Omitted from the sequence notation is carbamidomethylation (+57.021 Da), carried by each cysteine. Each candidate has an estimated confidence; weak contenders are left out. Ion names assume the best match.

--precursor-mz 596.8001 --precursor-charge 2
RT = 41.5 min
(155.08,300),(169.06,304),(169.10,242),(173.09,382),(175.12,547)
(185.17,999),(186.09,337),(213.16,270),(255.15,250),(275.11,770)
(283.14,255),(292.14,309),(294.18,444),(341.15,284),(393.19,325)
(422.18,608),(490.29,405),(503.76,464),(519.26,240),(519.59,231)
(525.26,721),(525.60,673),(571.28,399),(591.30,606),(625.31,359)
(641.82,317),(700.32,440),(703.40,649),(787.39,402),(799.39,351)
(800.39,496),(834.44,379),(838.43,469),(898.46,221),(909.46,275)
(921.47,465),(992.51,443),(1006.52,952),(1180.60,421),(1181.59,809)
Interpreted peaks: y4 (490.29) | y6 +NV (703.40) | y7 +M (834.44) | y8 +S (921.47) | y9 +A (992.51) | b4-H2O (341.15) | a2 (173.09)
Proposed peptides:
#1 EAASMNVTLEK	0.90
Calculated monoisotopic mass: 1191.5805 Da
Precursor error: +4.3 ppm
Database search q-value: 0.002
Protein match: BAR domain-containing protein (CHLRE_09g392500v5, A8IZS7)
Location: 154-164
Organism: Chlamydomonas reinhardtii
Residues whose order the peaks leave open: E1-A2, N6-V7, T8-K11
Probable co-eluting peptide: VLPGHTPGQVVEHMQR [z=3] - y1 (175.12) | b2 (213.16) | y4 (571.28) | y5 (700.32) | y6 (799.39) | y7 (898.46) | y10 (1180.60)

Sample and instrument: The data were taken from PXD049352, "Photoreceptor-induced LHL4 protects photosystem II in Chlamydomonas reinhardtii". Taxonomy: Chlamydomonas reinhardtii. The proteins had been digested by trypsin. The spectra were recorded on Orbitrap Exploris 480.